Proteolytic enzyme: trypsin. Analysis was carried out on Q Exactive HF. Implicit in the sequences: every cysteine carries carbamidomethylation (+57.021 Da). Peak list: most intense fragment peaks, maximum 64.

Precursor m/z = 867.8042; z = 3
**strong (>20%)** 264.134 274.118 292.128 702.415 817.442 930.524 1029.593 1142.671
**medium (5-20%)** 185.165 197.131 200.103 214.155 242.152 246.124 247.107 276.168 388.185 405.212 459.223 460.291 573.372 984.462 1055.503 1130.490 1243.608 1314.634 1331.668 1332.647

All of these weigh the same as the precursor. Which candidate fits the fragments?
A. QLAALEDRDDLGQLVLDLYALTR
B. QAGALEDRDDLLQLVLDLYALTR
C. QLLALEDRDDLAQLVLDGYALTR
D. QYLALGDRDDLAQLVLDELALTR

Candidate D.

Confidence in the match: 99%
Annotated peaks: 200.10 is int(AQ), 214.16 is int(QL-CO), 242.15 is int(QL), 264.13 is a2, 274.12 is b2-H2O, 276.17 is y2, 292.13 is b2, 388.19 is b3-NH3, 405.21 is b3, 459.22 is b4-NH3, 460.29 is y4, 573.37 is y5, 702.42 is y6, 817.44 is y7, 930.52 is y8, 1029.59 is y9, 1142.67 is y10, 1243.61 is b11-NH3, 1314.63 is b12-NH3, 1331.67 is b12